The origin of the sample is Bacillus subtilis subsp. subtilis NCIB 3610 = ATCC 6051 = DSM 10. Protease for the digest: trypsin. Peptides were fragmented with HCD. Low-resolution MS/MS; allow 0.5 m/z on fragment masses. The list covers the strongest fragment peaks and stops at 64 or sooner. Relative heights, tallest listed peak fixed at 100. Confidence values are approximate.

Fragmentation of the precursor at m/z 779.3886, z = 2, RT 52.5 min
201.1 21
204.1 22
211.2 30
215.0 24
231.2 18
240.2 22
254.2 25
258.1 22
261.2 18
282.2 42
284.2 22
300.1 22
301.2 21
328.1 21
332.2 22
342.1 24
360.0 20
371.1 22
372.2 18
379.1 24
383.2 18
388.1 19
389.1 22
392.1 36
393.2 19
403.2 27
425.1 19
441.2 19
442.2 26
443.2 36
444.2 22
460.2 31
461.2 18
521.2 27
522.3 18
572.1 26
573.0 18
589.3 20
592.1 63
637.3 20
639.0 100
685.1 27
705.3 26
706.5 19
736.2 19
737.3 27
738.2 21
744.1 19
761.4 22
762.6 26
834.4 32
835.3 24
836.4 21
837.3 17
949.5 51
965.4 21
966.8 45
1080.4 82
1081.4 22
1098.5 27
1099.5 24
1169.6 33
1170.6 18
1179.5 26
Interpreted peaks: 204.1 is y2; 392.1 is y4; 521.2 is y5; 592.1 is y6; 705.3 is y7; 834.4 is y8; 949.5 is y9; 1080.4 is y10; 1179.5 is y11; 639.0 is y12++; 282.2 is b3; 379.1 is b4; 460.2 is b5-H2O; 254.2 is a3; 1081.4 is y10 isotope
Match: APLPVMDEIAEGMGK
ID confidence: near certain, 99%
Modified residues: none
Theoretical neutral mass: 1556.7579 Da
Precursor mass error: +3.1 ppm
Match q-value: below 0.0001
Protein match: Uncharacterized protein YdbA (ydbA, P96596)
Species: Bacillus subtilis